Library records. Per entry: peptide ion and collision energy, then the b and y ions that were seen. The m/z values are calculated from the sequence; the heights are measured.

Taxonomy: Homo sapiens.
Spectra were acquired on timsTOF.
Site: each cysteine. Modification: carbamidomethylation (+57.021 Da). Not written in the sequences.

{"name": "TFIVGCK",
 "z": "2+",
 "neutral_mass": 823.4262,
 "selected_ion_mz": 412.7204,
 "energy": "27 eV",
 "peaks": [[307.143, 1909, "y2"], [364.165, 1995, "y3"], [463.233, 10000, "y4"], [576.317, 3845, "y5"], [723.386, 2764, "y6"]]}

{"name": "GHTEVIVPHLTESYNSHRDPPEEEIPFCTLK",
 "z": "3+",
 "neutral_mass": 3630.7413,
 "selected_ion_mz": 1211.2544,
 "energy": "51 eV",
 "peaks": [[260.197, 9443, "y2"], [425.178, 9668, "b4"], [521.275, 8555, "y4"], [524.246, 10000, "b5"], [637.330, 9775, "b6"], [736.399, 6221, "b7"], [765.396, 9111, "y6"], [878.480, 6221, "y7"], [1448.682, 6558, "y24^2"]]}

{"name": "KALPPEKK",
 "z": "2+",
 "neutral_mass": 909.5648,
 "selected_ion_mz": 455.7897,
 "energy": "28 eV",
 "peaks": [[275.208, 6816, "y2"], [501.303, 4885, "y4"], [598.356, 10000, "y5"], [711.440, 6021, "y6"], [782.477, 8408, "y7"]]}

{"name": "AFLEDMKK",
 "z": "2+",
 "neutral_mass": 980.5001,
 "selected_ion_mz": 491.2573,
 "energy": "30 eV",
 "peaks": [[275.208, 4482, "y2"], [406.248, 6069, "y3"], [521.275, 10000, "y4"], [650.318, 7378, "y5"], [763.402, 4622, "y6"], [910.470, 5723, "y7"]]}

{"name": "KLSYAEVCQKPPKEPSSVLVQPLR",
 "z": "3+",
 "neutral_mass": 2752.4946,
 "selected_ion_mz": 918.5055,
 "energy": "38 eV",
 "peaks": [[513.314, 7856, "y4"], [652.837, 3691, "b11^2"], [692.361, 8809, "b6"], [725.467, 6309, "y6"], [773.951, 10000, "y14^2"], [791.430, 6309, "b7"], [829.932, 8931, "b14^2"], [921.975, 6309, "b16^2"], [1079.519, 7979, "b9"], [1095.652, 4644, "y10"], [1121.101, 2380, "b20^2"], [1131.617, 4761, "y20^2"]]}

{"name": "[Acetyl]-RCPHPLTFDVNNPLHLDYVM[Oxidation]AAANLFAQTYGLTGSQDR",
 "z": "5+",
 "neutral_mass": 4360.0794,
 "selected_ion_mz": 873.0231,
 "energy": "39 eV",
 "peaks": [[417.209, 6699, "y8^2"], [498.741, 2893, "y9^2"], [505.237, 1726, "y4"], [549.265, 6499, "y10^2"], [562.258, 5635, "y5"], [663.306, 10000, "y6"], [776.390, 3198, "y7"], [803.398, 3806, "b6"], [833.411, 5430, "y8"], [852.420, 4822, "b14^2"], [996.474, 6094, "y9"], [1097.522, 457, "y10"], [1225.581, 1523, "y11"]]}